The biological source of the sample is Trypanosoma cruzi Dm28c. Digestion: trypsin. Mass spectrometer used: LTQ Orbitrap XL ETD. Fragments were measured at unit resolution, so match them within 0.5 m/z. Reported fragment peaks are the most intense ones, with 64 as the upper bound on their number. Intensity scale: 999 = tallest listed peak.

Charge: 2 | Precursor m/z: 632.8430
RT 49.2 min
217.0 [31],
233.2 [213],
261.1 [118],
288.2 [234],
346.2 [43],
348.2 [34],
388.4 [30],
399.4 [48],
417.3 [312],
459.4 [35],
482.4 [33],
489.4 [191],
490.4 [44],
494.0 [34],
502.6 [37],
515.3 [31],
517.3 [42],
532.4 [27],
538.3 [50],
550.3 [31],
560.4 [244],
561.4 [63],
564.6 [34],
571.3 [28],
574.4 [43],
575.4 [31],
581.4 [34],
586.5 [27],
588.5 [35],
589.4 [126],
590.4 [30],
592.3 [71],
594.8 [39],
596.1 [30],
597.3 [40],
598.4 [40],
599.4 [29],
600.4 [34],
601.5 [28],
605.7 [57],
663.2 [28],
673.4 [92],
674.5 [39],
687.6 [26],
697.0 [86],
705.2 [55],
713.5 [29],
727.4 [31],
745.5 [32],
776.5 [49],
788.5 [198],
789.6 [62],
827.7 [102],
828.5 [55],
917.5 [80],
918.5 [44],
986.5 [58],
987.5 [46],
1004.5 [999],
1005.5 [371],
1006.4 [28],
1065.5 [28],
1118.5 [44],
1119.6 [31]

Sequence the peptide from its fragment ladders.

For precursor m/z 632.8430 and charge 2+: neutral mass 1263.671 Da.

Stepping through the y ions from the C-terminus, beginning from water plus a proton (19.018):
y(n) 388.4: +369.4 = a gap, not read here
y(n) 489.4: +101.0 = T
y(n) 560.4: +71.0 = A
y(n) 673.4: +113.0 = L/I
y(n) 788.5: +115.1 = D
y(n) 917.5: +129.0 = E
y(n) 1004.5: +87.0 = S
Step from the final y ion to the whole peptide (MH+): 260.2 = a gap that could be E + M, or F + L/I, or L/I + M(+15.99), or P + Y

The b ladder begins at 1.007 (a proton) and is read from the N-terminus:
b2 261.1: +260.1 = a gap that could be E + M, or F + L/I, or L/I + M(+15.99), or P + Y
b3 348.2: +87.1 = S
b5 592.3: +244.1 = a gap that could be D + E, or F + P, or L/I + M, or M(+15.99) + P
b7 776.5: +184.2 = a gap that could be A + L/I, or P + S
b(n) 1118.5: +342.0 = a gap that could be R + W
Difference between MH+ less water and the last b ion: 128.2 = K/Q

Between the cleavages of b 1118.5 and y 388.4, by the precursor mass: 241.2 = a gap that could be K/Q + L/I

So far the sequence reads [260.1]SEDLAT[241.2](K/Q), with masses in place of the unread parts. I and L are not distinguished.

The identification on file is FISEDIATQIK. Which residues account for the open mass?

260.1 Da is FI, whose residues add up to 260.152.
241.2 Da is QI, whose residues add up to 241.143.
The peptide's calculated mass is 1263.671 Da.

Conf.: almost certain
Marked peaks:
y3: 388.4
y4: 489.4
y5: 560.4
y6: 673.4
y7: 788.5
y8: 917.5
y9: 1004.5
b2: 261.1
b3: 348.2
b5: 592.3
b7: 776.5
b10: 1118.5
y9-H2O: 986.5
b5-H2O: 574.4
a2: 233.2
y4 M+1: 490.4
y5 M+1: 561.4
y6 M+1: 674.5
y7 M+1: 789.6
y8 M+1: 918.5
b10 M+1: 1119.6